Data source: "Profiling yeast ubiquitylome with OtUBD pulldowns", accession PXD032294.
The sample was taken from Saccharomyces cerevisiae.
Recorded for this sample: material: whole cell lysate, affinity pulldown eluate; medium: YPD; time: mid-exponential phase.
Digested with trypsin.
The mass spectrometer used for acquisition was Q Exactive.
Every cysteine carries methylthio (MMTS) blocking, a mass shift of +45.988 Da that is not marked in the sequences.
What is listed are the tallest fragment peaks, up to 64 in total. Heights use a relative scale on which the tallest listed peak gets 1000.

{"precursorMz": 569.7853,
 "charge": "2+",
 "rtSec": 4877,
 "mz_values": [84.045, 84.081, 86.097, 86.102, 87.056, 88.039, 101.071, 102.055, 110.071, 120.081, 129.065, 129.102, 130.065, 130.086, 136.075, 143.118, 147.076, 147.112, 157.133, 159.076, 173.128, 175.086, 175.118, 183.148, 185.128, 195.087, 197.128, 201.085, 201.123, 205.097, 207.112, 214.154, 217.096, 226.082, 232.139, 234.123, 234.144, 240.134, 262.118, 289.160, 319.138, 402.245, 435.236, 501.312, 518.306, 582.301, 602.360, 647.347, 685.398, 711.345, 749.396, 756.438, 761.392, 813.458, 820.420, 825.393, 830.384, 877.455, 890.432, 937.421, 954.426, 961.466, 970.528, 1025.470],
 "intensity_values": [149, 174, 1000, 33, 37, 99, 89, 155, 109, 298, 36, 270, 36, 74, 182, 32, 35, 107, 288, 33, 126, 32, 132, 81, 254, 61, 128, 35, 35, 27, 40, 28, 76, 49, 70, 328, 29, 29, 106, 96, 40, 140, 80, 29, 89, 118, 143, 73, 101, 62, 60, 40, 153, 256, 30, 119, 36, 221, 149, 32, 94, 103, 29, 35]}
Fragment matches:
| m/z | ion |
|---|---|
| 175.118 | y1 +R |
| 232.139 | y2 +G |
| 289.160 | y3 +G |
| 402.245 | y4 +L |
| 501.312 | y5 +V |
| 602.360 | y6 +T |
| 749.396 | y7 +M[Oxidation] |
| 877.455 | y9 +GA |
| 262.118 | b2 +NF |
| 319.138 | b3 +G |
| 685.398 | y7-CH4SO |
| 756.438 | y8-CH4SO |
| 813.458 | y9-CH4SO |
| 87.056 | a1 |
| 234.123 | a2 |
| 86.097 | imm(L/I) |
| 120.081 | imm(F) |
Rank 1: NFGAM[Oxidation]TVLGGR
Probability correct: 99%
Mods: oxidation on M5; Elemental formula: C48H79N15O15S; Error: -3.5 ppm; Bonds covered: 9 of 10; Observed mass: 1137.556 Da; Order not fixed by the main ion series: N1-F2